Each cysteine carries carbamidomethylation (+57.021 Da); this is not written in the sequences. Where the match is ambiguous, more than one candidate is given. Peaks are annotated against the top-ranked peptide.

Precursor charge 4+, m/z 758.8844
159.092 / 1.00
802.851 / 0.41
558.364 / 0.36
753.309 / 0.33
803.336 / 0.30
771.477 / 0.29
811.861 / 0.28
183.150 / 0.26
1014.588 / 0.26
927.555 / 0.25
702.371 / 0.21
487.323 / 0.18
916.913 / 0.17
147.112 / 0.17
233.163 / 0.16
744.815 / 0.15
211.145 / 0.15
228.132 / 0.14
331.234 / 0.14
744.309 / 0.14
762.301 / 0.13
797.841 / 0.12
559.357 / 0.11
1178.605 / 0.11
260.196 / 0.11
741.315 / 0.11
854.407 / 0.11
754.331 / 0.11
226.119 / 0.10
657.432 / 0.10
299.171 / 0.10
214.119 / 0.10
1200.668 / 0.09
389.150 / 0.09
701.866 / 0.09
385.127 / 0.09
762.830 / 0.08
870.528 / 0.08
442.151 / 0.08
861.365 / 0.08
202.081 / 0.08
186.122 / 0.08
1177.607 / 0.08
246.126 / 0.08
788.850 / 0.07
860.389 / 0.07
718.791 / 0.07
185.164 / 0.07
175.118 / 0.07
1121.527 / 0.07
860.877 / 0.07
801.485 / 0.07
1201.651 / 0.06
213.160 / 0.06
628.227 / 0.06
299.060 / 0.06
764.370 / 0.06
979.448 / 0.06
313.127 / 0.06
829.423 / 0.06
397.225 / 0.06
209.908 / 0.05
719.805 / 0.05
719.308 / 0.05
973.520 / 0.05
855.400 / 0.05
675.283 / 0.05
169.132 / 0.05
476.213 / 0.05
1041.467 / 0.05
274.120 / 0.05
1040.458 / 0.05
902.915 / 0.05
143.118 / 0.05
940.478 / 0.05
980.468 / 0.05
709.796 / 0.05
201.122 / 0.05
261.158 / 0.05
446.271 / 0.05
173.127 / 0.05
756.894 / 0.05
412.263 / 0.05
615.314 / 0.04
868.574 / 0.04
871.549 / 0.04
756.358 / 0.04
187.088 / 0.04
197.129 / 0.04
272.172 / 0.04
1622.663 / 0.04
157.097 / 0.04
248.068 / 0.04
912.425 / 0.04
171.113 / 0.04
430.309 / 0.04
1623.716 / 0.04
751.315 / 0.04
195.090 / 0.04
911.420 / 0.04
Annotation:
internal-IG-CO	143.12
y1	147.11
internal-GV	157.10
imm(W)	159.09
internal-VP-CO	169.13
internal-IG	171.11
internal-PL-CO	183.15
internal-VN-CO	186.12
internal-VP	197.13
internal-PL	211.15
internal-VN	214.12
internal-VAG	228.13
b2	248.07
y2	260.20
internal-WS	274.12
internal-AGVA	299.17
y3	331.23
b3	385.13
internal-PLW	397.23
y4	430.31
b4	442.15
y5	487.32
y6	558.36
b5	628.23
y7	657.43
b12 2+	675.28
b13-H2O 2+	709.80
b13 2+	718.79
b6	741.32
b14-H2O 2+	753.31
y8	771.48
b15-H2O 2+	802.85
b15 2+	811.86
b7	854.41
b16 2+	860.39
y9	870.53
b8	911.42
b8 isotope	912.43
b17 2+	916.91
y10	927.56
y11	1014.59
b9	1040.46
b9 isotope	1041.47
y12	1200.67
Putative peptide: SCHGWIIGEHGDSSVPLWSGVNVAGVALK
P(correct): 99%
Other candidates: -
Precursor mass error: +3.6 ppm; Intensity explained: 60%; Bond coverage: 24 of 28; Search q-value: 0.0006; Protein match: L-lactate dehydrogenase C chain (LDHC, P07864); Position in protein: 184-212; Organism: Homo sapiens; Observed mass: 3031.508 Da; Order not fixed by the main ion series: S1-C2, H10-D12, S14-V15

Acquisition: Source species: Homo sapiens. Proteins were cut into peptides with trypsin. Acquisition was done on Q Exactive HF.